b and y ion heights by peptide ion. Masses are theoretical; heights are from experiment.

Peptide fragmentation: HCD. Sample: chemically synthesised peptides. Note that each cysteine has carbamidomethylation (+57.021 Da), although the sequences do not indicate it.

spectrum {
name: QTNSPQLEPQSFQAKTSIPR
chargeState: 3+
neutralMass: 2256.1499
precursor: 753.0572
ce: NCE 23
230.114: 1552 b2, 272.172: 545 y2, 344.156: 335 b3, 351.219: 77 y6++
386.737: 81 y7++, 431.188: 1649 b4, 472.288: 95 y4, 524.301: 143 y9++
528.241: 365 b5, 567.817: 342 y10++, 573.336: 466 y5, 656.300: 113 b6
680.373: 8691 y12++, 701.430: 256 y6, 744.894: 3904 y13++, 769.384: 120 b7
772.468: 289 y7, 801.436: 2974 y14++, 865.465: 667 y15++, 898.427: 404 b8
900.526: 308 y8, 913.992: 10000 y16++, 957.508: 1652 y17++, 1014.529: 2676 y18++
1047.595: 100 y9, 1065.053: 321 y19++, 1134.627: 110 y10, 1359.738: 492 y12
}

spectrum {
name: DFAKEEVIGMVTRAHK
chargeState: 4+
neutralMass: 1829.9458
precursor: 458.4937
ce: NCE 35
147.113: 10000 y1, 263.103: 1047 b2, 284.172: 503 y2, 334.140: 454 b3
356.217: 548 y6++, 421.737: 1068 y7++, 450.248: 5288 y8++, 506.790: 2634 y9++
612.358: 2347 y5, 620.845: 952 y11++, 685.366: 827 y12++, 711.426: 1812 y6
720.320: 2023 b6, 819.388: 1279 b7, 842.466: 1274 y7, 899.488: 1732 y8
}

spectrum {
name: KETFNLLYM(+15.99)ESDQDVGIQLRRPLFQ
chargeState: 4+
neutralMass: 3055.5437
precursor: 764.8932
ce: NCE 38
147.076: 10000 y1, 258.145: 739 b2, 294.145: 1122 y2, 367.198: 612 b6++
504.282: 602 y4, 614.370: 1344 y10++, 620.304: 1664 b5, 663.904: 7847 y11++
721.417: 2322 y12++, 733.388: 3181 b6, 785.447: 5488 y13++, 842.960: 1947 y14++
846.472: 2300 b7, 886.476: 3975 y15++, 950.997: 3655 y16++, 1009.535: 923 b8
}

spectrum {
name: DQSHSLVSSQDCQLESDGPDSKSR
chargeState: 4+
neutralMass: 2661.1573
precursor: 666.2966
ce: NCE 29
175.119: 675 y1, 239.143: 448 y4++, 244.093: 1853 b2, 262.151: 1305 y2
331.125: 870 b3, 345.182: 1080 y6++, 373.693: 4951 y7++, 384.188: 847 b7++
390.246: 414 y3, 427.704: 1239 b8++, 431.207: 1059 y8++, 468.184: 1144 b4
471.220: 358 b9++, 474.723: 3523 y9++, 477.278: 3040 y4, 493.556: 946 y13+++
539.244: 4573 y10++, 555.216: 2883 b5, 592.305: 487 y5, 592.763: 985 b11++
595.786: 6982 y11++, 603.595: 579 y16+++, 659.815: 2920 y12++, 668.300: 7710 b6
689.358: 1810 y6, 732.334: 464 y20+++, 739.831: 6240 y13++, 746.379: 5947 y7
767.368: 10000 b7, 797.344: 9775 y14++, 854.400: 2932 b8, 861.373: 2932 y15++
904.889: 1576 y16++, 941.432: 1011 b9, 948.438: 6904 y9, 997.940: 390 y18++
1069.491: 448 b10, 1077.481: 2908 y10, 1184.518: 734 b11, 1190.565: 1088 y11
}

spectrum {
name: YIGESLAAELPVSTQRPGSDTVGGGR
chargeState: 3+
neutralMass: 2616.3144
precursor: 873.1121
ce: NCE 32
175.119: 448 y1, 232.140: 56 y2, 277.155: 2269 b2, 289.162: 199 y3
334.176: 1208 b3, 346.183: 627 y4, 403.194: 141 y9++, 445.252: 198 y5
463.219: 440 b4, 529.771: 145 y11++, 546.299: 3398 y6, 550.251: 409 b5
593.800: 265 y12++, 644.324: 262 y13++, 661.326: 123 y7, 663.335: 200 b6
687.840: 746 y14++, 734.372: 121 b7, 737.374: 183 y15++, 748.358: 89 y8
785.900: 8213 y16++, 805.409: 101 b8, 842.442: 5254 y17++, 902.433: 1543 y10
906.964: 4512 y18++, 906.978: 4512 b17++, 934.452: 176 b9, 942.482: 8511 y19++
978.001: 10000 y20++, 979.005: 3479 b19++, 1034.543: 3154 y21++, 1047.536: 65 b10
1078.059: 4897 y22++, 1142.580: 889 y23++, 1171.091: 8330 y24++, 1227.633: 234 y25++
1570.793: 70 y16
}

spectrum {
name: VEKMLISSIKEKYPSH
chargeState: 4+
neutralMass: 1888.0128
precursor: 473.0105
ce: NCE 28
156.077: 4116 y1, 229.118: 799 b2, 243.109: 540 y2, 301.173: 172 b5++
316.164: 115 y5++, 340.162: 2271 y3, 357.213: 369 b3, 357.715: 167 b6++
363.529: 245 y9+++, 392.540: 1003 y10+++, 430.235: 365 y11+++, 444.732: 964 y7++
467.929: 191 y12+++, 488.254: 901 b4, 501.274: 844 y8++, 503.225: 709 y4
511.610: 139 y13+++, 517.293: 252 b13+++, 544.790: 1812 y9++, 554.308: 1625 y14+++
588.306: 10000 y10++, 597.322: 1489 y15+++, 601.338: 2771 b5, 629.857: 157 b11++
631.320: 468 y5, 644.848: 1504 y11++, 693.905: 166 b12++, 701.390: 689 y12++
714.422: 384 b6, 760.362: 865 y6, 766.911: 1174 y13++, 888.457: 646 y7
}

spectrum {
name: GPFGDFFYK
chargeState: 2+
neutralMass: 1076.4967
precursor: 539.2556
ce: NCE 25
147.113: 1927 y1, 155.081: 7559 b2, 302.150: 1647 b3, 310.176: 1794 y2
359.171: 444 b4, 457.245: 727 y3, 462.219: 1919 y7++, 604.313: 1805 y4
719.340: 1580 y5, 768.335: 748 b7, 776.361: 9404 y6, 923.430: 10000 y7
}

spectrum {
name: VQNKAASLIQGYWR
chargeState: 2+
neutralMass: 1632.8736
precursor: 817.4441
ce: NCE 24
175.119: 876 y1, 228.134: 3184 b2, 342.177: 1698 b3, 361.198: 1044 y2
470.272: 2440 b4, 524.262: 349 y3, 541.309: 3259 b5, 581.283: 2734 y4
612.346: 3093 b6, 646.859: 1401 y11++, 699.378: 764 b7, 703.881: 7515 y12++
709.342: 3169 y5, 767.910: 1930 y13++, 812.462: 1990 b8, 822.426: 3640 y6
925.547: 1427 b9, 935.510: 2515 y7, 1022.542: 6050 y8, 1053.605: 1376 b10
1093.579: 7603 y9, 1110.627: 498 b11, 1164.616: 10000 y10, 1273.690: 745 b12
1292.711: 1683 y11, 1406.754: 2437 y12, 1459.769: 219 b13
}

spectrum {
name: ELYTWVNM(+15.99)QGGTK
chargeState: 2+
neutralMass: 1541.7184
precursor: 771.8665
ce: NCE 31
147.113: 676 y1, 243.134: 7012 b2, 248.160: 462 y2, 305.182: 859 y3
362.203: 2385 y4, 406.197: 1565 b3, 490.262: 2134 y5, 507.245: 955 b4
518.748: 1149 y9++, 569.271: 291 y10++, 637.297: 1669 y6, 650.803: 357 y11++
751.340: 10000 y7, 850.409: 9189 y8, 1036.488: 6406 y9, 1137.536: 4778 y10
1300.599: 1815 y11
}

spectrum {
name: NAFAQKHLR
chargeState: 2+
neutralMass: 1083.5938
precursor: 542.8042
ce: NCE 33
175.119: 7373 y1, 186.087: 4780 b2, 288.203: 2137 y2, 333.156: 4753 b3
341.211: 3484 y5++, 376.730: 1505 y6++, 425.262: 4021 y3, 450.264: 6982 y7++
485.783: 3044 y8++, 553.357: 3608 y4, 681.415: 4849 y5, 752.453: 10000 y6
899.521: 8076 y7
}

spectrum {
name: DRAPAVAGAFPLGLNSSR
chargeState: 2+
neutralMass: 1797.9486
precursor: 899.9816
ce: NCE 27
175.119: 708 y1, 272.135: 371 b2, 343.172: 392 b3, 610.331: 180 b6
633.331: 184 y6, 809.426: 207 b9, 842.468: 10000 y17++, 843.468: 590 y8
956.495: 817 b10, 990.537: 233 y9, 1118.595: 717 y11, 1166.632: 197 b12
1189.632: 772 y12, 1456.791: 654 y15, 1527.828: 565 y16, 1624.844: 263 b17
}

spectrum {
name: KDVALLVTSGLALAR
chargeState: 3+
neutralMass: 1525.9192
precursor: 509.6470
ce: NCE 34
175.119: 1528 y1, 180.124: 44 y3++, 215.642: 53 y4++, 244.129: 793 b2
246.156: 1099 y2, 272.184: 245 y5++, 300.695: 40 y6++, 320.705: 259 b6++
343.198: 719 b3, 344.211: 158 y7++, 359.240: 2915 y3, 370.239: 296 b7++
394.735: 154 y8++, 414.235: 685 b4, 420.763: 640 b8++, 430.277: 7236 y4
527.319: 4875 b5, 543.361: 2642 y5, 600.383: 7681 y6, 640.403: 10000 b6
642.406: 220 y13++, 687.415: 7764 y7, 739.471: 3105 b7, 788.462: 7651 y8
840.519: 366 b8, 887.531: 900 y9, 927.551: 73 b9, 984.572: 693 b10
1000.615: 64 y10, 1097.656: 85 b11, 1168.694: 45 b12
}

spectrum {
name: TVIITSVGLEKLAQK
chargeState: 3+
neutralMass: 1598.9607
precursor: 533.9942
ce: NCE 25
147.113: 258 y1, 201.123: 3125 b2, 314.207: 659 b3, 346.208: 74 y3
415.261: 79 y7++, 427.292: 69 b4, 443.771: 96 y8++, 459.293: 99 y4
493.306: 84 y9++, 536.822: 439 y10++, 587.346: 2756 y11++, 643.888: 3569 y12++
700.430: 10000 y13++, 716.430: 163 y6, 749.964: 135 y14++, 886.536: 380 y8
985.604: 62 y9, 1072.636: 76 y10, 1173.684: 173 y11
}